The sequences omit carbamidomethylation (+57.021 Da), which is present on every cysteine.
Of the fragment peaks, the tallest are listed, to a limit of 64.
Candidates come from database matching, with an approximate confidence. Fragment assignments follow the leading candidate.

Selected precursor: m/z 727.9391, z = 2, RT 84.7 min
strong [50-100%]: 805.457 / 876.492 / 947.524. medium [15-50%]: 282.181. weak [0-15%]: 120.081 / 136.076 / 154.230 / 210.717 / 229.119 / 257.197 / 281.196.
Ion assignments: immonium F at 120.081 | internal LPA at 282.181 | y7 at 805.457 | y8 at 876.492 | y9 at 947.524
Call: LLPALAATTFALPR
Posterior probability: 0.60

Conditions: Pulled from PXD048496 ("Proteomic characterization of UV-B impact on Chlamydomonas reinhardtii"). The sample comes from Chlamydomonas reinhardtii. Proteolysis: trypsin. Mass spectrometer used: Q Exactive HF.